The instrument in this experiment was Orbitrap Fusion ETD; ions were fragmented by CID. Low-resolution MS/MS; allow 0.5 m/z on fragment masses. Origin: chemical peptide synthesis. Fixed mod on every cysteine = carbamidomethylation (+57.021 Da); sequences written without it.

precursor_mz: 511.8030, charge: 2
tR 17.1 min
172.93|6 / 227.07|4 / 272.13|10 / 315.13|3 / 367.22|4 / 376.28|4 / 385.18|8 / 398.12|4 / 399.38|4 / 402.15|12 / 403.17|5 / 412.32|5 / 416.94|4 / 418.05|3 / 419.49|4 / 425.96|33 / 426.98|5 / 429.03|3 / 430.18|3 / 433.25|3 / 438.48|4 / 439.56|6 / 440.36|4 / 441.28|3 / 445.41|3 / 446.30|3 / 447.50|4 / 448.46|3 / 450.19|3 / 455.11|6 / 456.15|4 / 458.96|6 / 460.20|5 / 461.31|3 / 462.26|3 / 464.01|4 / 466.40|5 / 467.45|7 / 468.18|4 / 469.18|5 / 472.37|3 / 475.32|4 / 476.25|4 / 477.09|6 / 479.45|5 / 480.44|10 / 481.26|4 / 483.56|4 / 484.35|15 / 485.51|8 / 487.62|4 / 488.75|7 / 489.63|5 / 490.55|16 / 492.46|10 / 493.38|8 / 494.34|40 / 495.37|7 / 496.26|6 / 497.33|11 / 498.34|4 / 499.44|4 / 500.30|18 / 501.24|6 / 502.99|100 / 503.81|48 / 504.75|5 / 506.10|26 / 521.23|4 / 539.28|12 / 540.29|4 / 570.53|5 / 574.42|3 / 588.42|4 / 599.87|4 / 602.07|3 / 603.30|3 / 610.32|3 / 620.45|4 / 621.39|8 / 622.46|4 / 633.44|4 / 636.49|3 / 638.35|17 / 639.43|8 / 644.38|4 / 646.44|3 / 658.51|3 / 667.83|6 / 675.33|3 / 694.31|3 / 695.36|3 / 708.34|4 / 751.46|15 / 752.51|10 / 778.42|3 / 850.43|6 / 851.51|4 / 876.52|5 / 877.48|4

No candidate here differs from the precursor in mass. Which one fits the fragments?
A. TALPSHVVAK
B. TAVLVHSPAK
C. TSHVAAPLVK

Answer: B (TAVLVHSPAK). The b and y ion matches total 7 for A, 18 for B and 6 for C.

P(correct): 99%
Ion assignments: precursor-H2O++ at 502.99 | y8++ at 425.96 | y6 at 638.35 | b5 at 484.35 | y7 at 751.46 | y5 at 539.28 | y4 at 402.15 | b3 at 272.13 | y6 M+1 at 639.43 | b6 at 621.39 | b9 at 876.52 | y4 M+1 at 403.17 | y5 M+1 at 540.29 | b6 M+1 at 622.46 | b7 at 708.34 | y5-H2O at 521.23 | y3 at 315.13